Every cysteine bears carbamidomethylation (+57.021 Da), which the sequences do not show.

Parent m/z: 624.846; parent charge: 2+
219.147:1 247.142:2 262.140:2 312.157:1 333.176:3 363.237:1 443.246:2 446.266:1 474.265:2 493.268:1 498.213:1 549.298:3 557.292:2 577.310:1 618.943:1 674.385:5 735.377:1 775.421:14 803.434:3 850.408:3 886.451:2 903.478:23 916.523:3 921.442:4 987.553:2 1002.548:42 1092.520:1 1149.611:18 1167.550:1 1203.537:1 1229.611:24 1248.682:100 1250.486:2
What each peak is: a2 (219.147) | b2 (247.142) | y2 (262.140) | y3 (333.176) | y7-H2O^2 (443.246) | y4 (446.266) | b4 (474.265) | y8-NH3^2 (493.268) | y5-H2O (557.292) | b5 (674.385) | y6 (775.421) | b6 (803.434) | y7-NH3 (886.451) | y7 (903.478) | b7 (916.523) | b8 (987.553) | y8 (1002.548) | y9 (1149.611) | p (1248.682)
Peptide matches:
1. VFVQK[+72.0211]EIADK (90%)
Modified residues: lactylation on K5
Molecular formula: C57H93N13O18
Monoisotopic mass: 1247.6762 Da
Intensity explained: 83%
Bond coverage: 8 of 9
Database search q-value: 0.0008
Source protein: 4-trimethylaminobutyraldehyde dehydrogenase (Aldh9a1, Q9JLJ2)
Location: 294-303
Precursor neutral mass: 1247.677 Da
Stretches of unproven order: D9-K10

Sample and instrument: The sample is from Mus musculus. The sample: material: kidney. Protein digestion was performed with trypsin. Spectra were acquired on timsTOF Pro. Note that fragments of known charge are reported as if singly charged.